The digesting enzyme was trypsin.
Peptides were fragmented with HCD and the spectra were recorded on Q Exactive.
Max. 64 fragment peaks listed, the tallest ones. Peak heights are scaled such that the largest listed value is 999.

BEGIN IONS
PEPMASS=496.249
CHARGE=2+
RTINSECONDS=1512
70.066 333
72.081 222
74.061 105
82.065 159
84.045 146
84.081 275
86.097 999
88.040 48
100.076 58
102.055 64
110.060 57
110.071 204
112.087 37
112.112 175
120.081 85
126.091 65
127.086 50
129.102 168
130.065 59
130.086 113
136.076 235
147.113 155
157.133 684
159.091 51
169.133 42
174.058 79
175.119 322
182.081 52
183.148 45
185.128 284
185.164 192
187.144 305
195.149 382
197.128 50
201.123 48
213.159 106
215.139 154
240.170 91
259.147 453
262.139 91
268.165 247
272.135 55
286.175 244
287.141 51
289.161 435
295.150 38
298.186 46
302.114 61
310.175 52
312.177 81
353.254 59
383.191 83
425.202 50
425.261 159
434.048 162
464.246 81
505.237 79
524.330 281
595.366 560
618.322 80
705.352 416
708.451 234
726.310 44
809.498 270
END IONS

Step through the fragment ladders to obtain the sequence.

A neutral mass of 990.483 Da follows from the precursor at m/z 496.249 with charge 2+.

The y-ion series, read from the C-terminus, with a start of 19.018 (water plus a proton):
y1 175.119: +156.101 = R
y2 289.161: +114.042 = N
y4 505.237: +216.076 = perhaps C + L/I, or D + T, or E + S (order unknown)
y5 618.322: +113.085 = L/I
y6 705.352: +87.030 = S
The gap from the last y ion to the whole peptide (MH+) is 286.14, which corresponds to a gap (residues unknown)

Here is the b series, read from the N-terminus and starting from a proton (1.007):
b1 174.058: +173.051 = M(+15.99) with the terminal +26.02
b2 287.141: +113.083 = L/I

These steps get as far as (+26.02)-M(+15.99)LSL<gap 216.076>NR, leaving the gaps open. Leu and Ile weigh the same, so both are written L.

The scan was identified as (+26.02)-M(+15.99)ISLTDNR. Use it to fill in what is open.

- TD: calculated 216.075, observed 216.076
Peptide mass: 990.480 Da (calculated).

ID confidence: probable, 90%
Fragment annotation: 175.119 (y1 +R), 289.161 (y2 +N), 505.237 (y4 +TD), 618.322 (y5 +L), 705.352 (y6 +S), 174.058 (b1 +(+26.02)-M(+15.99)), 287.141 (b2 +I), 272.135 (y2-NH3), 310.175 (b3-CH4SO), 259.147 (a2), 464.246 (precursor-CH4SO^2), 74.061 (immonium T), 86.097 (immonium L/I), 88.040 (immonium D), 112.087 (immonium R-NH3)